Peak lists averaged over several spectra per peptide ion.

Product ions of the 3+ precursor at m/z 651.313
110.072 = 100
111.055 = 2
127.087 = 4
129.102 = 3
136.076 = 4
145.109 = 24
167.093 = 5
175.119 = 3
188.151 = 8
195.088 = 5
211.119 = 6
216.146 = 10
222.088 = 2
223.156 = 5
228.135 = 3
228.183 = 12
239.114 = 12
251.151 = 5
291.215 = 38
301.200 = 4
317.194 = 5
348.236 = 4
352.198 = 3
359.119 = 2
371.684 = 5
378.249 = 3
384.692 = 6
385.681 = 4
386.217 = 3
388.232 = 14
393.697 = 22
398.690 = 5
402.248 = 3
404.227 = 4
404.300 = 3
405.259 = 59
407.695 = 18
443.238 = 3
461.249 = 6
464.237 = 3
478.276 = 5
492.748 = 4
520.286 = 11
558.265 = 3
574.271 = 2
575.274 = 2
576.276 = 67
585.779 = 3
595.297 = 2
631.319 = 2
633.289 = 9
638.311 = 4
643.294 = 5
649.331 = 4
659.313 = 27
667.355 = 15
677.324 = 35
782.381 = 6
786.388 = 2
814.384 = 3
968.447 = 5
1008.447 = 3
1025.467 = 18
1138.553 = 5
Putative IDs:
- [iTRAQ4plex]-ATSGDTHLGGEDFDNK[iTRAQ4plex] - very strong
Modified residues: an iTRAQ 4-plex tag on the N-terminus and an iTRAQ 4-plex tag on K16 | Calculated monoisotopic mass: 1950.9163 Da | Explained intensity: 83% | Bonds covered: 14 of 15
Fragment assignments:
110.072 = 100 Imm-H
111.055 = 2 ?
127.087 = 4 ?
129.102 = 3 ?
136.076 = 4 ?
145.109 = 24 tag ion
167.093 = 5 ?
175.119 = 3 ?
188.151 = 8 a(1)
195.088 = 5 ?
211.119 = 6 internal TH-CO
216.146 = 10 b(1)
222.088 = 2 ?
223.156 = 5 internal HL-CO
228.135 = 3 internal LGG
228.183 = 12 ?
239.114 = 12 internal TH
251.151 = 5 internal HL
291.215 = 38 y(1)
301.200 = 4 ?
317.194 = 5 b(2)
348.236 = 4 ?
352.198 = 3 internal THL
359.119 = 2 internal GGED
371.684 = 5 ?
378.249 = 3 ?
384.692 = 6 ?
385.681 = 4 ?
386.217 = 3 b(3)-H2O
388.232 = 14 y(2)-NH3
393.697 = 22 ?
398.690 = 5 b(7)-H2O++
402.248 = 3 ?
404.227 = 4 b(3)
404.300 = 3 ?
405.259 = 59 y(2)
407.695 = 18 b(7)++
443.238 = 3 b(4)-H2O
461.249 = 6 b(4)
464.237 = 3 b(8)++
478.276 = 5 ?
492.748 = 4 b(9)++
520.286 = 11 y(3)
558.265 = 3 b(5)-H2O
574.271 = 2 ?
575.274 = 2 ?
576.276 = 67 b(5)
585.779 = 3 b(11)++
595.297 = 2 ?
631.319 = 2 ?
633.289 = 9 ?
638.311 = 4 y(10)++
643.294 = 5 b(12)++
649.331 = 4 a(6)
659.313 = 27 b(6)-H2O
667.355 = 15 y(4)
677.324 = 35 b(6)
782.381 = 6 y(5)
786.388 = 2 a(7)
814.384 = 3 b(7)
968.447 = 5 y(7)
1008.447 = 3 y(8)-NH3
1025.467 = 18 y(8)
1138.553 = 5 y(9)

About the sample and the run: Organism(s): Plasmodium falciparum. Precursors were fragmented using HCD.